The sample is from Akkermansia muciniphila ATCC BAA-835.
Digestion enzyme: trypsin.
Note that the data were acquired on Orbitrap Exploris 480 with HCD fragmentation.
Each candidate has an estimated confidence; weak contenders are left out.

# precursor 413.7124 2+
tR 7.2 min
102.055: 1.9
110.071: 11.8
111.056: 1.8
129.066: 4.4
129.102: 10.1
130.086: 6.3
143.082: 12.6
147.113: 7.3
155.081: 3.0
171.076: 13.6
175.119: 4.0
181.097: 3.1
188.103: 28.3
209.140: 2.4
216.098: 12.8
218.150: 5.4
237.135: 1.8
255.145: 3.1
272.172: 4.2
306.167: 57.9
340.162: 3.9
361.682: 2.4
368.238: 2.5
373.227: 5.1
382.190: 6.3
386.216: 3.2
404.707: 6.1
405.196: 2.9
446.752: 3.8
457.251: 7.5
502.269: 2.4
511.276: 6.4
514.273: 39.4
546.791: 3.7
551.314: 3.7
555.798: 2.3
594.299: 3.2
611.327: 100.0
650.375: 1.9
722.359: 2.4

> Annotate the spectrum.
611.327	y6
306.167	y6(2+)
514.273	y5
188.103	a2
216.098	b2
457.251	y4
404.707	precursor-18(2+)
129.066	int. GA
272.172	y2
175.119	y1
340.162	int. PGAN
386.216	y3
594.299	y6-17
255.145	y2-17
155.081	int. PG
405.196	precursor-17(2+)

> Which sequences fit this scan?
NTPGANPR, 99%

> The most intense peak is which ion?
The ion at m/z 611.327 is y6, corresponding to the last 6 residues (PGANPR), charge 1+.